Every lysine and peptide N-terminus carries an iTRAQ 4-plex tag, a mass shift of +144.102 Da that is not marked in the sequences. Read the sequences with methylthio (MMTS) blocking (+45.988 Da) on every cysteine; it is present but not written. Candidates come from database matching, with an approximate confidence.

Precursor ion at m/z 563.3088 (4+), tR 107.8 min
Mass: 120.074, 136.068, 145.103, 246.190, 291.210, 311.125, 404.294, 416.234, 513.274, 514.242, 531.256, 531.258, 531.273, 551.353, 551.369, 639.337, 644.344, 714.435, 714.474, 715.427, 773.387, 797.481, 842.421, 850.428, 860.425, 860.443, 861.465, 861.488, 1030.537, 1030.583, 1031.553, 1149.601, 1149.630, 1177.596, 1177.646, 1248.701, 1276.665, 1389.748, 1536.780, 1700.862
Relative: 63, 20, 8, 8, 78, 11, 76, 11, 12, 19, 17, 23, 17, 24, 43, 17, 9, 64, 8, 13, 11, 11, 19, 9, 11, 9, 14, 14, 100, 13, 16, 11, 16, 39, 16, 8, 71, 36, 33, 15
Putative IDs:
1. RDDLESLGFVLM[Oxidation]YFLK | very high, 99%
Mass error: +2.3 ppm
Explained intensity: 67%
Measured neutral mass: 2249.206 Da
Residues whose order the peaks leave open: R1-D2, L7-G8
Assigned peaks:
| m/z | ion |
|---|---|
| 1030.54 | b8 |
| 291.21 | y1 |
| 404.29 | y2 |
| 1276.67 | b10 |
| 714.44 | y4 |
| 551.37 | y3 |
| 1177.60 | b9 |
| 1389.75 | b11 |
| 1536.78 | b12 |
| 531.26 | b3 |
| 842.42 | b6-H2O |
| 514.24 | b3-NH3 |
| 861.47 | y5 |
| 416.23 | b2 |
| 860.43 | b6 |
| 773.39 | b5 |
| 1149.60 | a9 |
| 850.43 | b13++ |
| 644.34 | b4 |

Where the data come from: Species sampled: Arabidopsis thaliana. Sample details: material: root; fraction: SCX fraction 48. Peptides were produced with trypsin as the protease. The instrument was TripleTOF 5600.